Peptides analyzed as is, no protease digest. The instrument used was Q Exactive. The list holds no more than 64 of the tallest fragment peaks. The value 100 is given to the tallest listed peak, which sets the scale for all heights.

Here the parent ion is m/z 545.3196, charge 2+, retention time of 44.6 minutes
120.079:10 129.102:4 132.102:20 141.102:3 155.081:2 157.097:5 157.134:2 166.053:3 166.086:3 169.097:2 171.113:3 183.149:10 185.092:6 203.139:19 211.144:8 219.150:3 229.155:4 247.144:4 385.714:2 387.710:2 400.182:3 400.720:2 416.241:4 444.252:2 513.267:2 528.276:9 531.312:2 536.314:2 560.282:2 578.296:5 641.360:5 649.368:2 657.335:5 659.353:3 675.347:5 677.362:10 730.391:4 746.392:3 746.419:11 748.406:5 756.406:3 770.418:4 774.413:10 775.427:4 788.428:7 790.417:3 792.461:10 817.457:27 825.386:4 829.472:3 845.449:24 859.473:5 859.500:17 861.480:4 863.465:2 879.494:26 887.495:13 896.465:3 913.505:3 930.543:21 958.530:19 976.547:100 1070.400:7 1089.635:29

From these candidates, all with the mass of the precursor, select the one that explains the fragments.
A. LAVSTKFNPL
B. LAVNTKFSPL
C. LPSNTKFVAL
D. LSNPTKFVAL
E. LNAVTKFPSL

Best fit: C
Matches among the b and y ions: 5 for A, 5 for B, 12 for C, 9 for D and 3 for E.

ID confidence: 99%
Peak identities: 132.102 y1; 203.139 y2; 792.461 y7; 879.494 y8; 976.547 y9; 211.144 b2; 513.267 b5; 641.360 b6; 788.428 b7; 887.495 b8; 444.252 b8^2; 958.530 b9; 775.427 y7-NH3; 861.480 y8-H2O; 770.418 b7-H2O; 385.714 b7-H2O^2; 183.149 a2; 859.500 a8; 930.543 a9; 536.314 parent-H2O^2; 1089.635 parent; 157.097 int. PS-CO; 171.113 int. VA; 185.092 int. PS; 219.150 int. FV-CO; 247.144 int. FV; 400.182 int. PSNT; 528.276 int. PSNTK; 675.347 int. PSNTKF; 120.079 immonium F